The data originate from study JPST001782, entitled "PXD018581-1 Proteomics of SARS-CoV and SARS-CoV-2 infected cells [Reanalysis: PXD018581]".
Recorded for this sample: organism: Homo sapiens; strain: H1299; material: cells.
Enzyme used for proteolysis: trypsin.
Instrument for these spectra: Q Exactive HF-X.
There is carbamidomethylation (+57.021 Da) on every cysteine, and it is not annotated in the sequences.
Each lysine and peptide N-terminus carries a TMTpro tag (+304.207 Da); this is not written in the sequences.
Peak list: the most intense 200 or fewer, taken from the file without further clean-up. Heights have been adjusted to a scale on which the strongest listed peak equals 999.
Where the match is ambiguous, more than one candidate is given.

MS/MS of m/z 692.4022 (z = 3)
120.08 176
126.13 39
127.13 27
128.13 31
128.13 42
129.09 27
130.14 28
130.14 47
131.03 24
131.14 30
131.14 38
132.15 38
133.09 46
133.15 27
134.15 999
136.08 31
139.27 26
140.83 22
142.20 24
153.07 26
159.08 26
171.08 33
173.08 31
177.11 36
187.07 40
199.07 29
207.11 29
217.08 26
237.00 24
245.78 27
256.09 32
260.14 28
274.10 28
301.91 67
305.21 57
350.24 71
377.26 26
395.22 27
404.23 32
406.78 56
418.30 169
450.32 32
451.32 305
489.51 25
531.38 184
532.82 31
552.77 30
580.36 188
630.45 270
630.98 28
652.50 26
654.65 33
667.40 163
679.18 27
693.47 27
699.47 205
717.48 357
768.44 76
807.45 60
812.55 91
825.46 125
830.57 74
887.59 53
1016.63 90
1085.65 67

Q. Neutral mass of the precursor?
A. 2074.185 Da, which is the difference m/z − 1.00728 multiplied by 3.

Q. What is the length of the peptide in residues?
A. Residues: 14.

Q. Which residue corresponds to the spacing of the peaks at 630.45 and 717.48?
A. gap=87.03; residue=serine (S); residue mass=87.03

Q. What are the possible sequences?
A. ILVSIGESFGTSEK
Match confidence: 99%
Not ruled out: nothing close

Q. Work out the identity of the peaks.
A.
- 451.32: y1
- 580.36: y2
- 667.40: y3
- 768.44: y4
- 825.46: y5
- 418.30: b1
- 531.38: b2
- 630.45: b3
- 717.48: b4
- 830.57: b5
- 887.59: b6
- 1016.63: b7
- 807.45: y5-H2O
- 404.23: y5-H2O++
- 699.47: b4-H2O
- 812.55: b5-H2O
- 1085.65: b8-H2O
- 159.08: GT internal
- 187.07: GE internal
- 199.07: ES-H2O internal
- 217.08: ES internal
- 256.09: GES-H2O internal
- 274.10: GES internal
- 120.08: Imm-F
- 305.21: whole tag
- 126.13: reporter
- 127.13: reporter
- 128.13: reporter
- 128.13: reporter
- 130.14: reporter
- 130.14: reporter
- 131.14: reporter
- 131.14: reporter
- 132.15: reporter
- 133.15: reporter
- 134.15: reporter